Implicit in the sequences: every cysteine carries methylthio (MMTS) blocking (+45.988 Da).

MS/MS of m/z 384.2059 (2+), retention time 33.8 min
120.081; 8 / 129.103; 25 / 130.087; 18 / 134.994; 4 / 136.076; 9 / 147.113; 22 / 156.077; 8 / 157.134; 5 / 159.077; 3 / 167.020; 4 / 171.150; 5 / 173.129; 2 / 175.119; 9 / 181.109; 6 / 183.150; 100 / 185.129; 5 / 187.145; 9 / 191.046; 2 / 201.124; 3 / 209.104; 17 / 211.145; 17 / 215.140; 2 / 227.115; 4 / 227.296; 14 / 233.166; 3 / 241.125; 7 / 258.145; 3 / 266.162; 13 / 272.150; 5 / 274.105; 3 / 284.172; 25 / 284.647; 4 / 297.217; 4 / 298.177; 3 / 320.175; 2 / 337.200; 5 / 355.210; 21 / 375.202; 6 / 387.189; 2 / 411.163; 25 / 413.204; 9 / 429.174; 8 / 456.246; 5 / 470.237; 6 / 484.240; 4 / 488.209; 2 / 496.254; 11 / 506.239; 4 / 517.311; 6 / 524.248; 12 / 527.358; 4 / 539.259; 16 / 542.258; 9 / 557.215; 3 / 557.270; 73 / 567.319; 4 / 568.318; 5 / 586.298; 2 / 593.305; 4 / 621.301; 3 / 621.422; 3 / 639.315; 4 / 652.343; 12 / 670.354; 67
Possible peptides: {"PLSDAHK": "99%"}
Modified residues: none | Molecular formula: C33H54N10O11 | Calculated monoisotopic mass: 766.3974 Da | Intensity explained: 73% | Precursor neutral mass: 766.397 Da | Specificity: one end was not made by the enzyme | Stretches of unproven order: none
Ion assignments:
120.081; 8 "?" / 129.103; 25 "y1-H2O+" / 130.087; 18 "y1-NH3+" / 134.994; 4 "?" / 136.076; 9 "?" / 147.113; 22 "y1+" / 156.077; 8 "?" / 157.134; 5 "?" / 159.077; 3 "?" / 167.020; 4 "?" / 171.150; 5 "?" / 173.129; 2 "internal LS-CO" / 175.119; 9 "?" / 181.109; 6 "internal AH-CO" / 183.150; 100 "a2+" / 185.129; 5 "?" / 187.145; 9 "?" / 191.046; 2 "?" / 201.124; 3 "internal LS" / 209.104; 17 "internal AH" / 211.145; 17 "b2+" / 215.140; 2 "?" / 227.115; 4 "?" / 227.296; 14 "?" / 233.166; 3 "?" / 241.125; 7 "?" / 258.145; 3 "?" / 266.162; 13 "y2-H2O+" / 272.150; 5 "?" / 274.105; 3 "internal SDA" / 284.172; 25 "y2+" / 284.647; 4 "?" / 297.217; 4 "?" / 298.177; 3 "b3+" / 320.175; 2 "?" / 337.200; 5 "y3-H2O+" / 355.210; 21 "y3+" / 375.202; 6 "precursor-H2O++" / 387.189; 2 "internal LSDA" / 411.163; 25 "internal SDAH" / 413.204; 9 "b4+" / 429.174; 8 "?" / 456.246; 5 "a5+" / 470.237; 6 "y4+" / 484.240; 4 "b5+" / 488.209; 2 "?" / 496.254; 11 "?" / 506.239; 4 "?" / 517.311; 6 "?" / 524.248; 12 "?" / 527.358; 4 "?" / 539.259; 16 "y5-H2O+" / 542.258; 9 "?" / 557.215; 3 "?" / 557.270; 73 "y5+" / 567.319; 4 "?" / 568.318; 5 "?" / 586.298; 2 "?" / 593.305; 4 "a6+" / 621.301; 3 "b6+" / 621.422; 3 "?" / 639.315; 4 "?" / 652.343; 12 "y6-H2O+" / 670.354; 67 "y6+"

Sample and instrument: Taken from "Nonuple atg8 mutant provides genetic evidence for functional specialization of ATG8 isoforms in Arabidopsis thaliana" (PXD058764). The sample under study is from Arabidopsis thaliana. Experimental condition: strain: Col-0; material: seedlings, 7-day-old; extract: streptavidin pull-down of biotinylated proteins, on-bead trypsin digest. Protein digestion was performed with trypsin. Fragmentation: HCD; instrument: Orbitrap Exploris 480.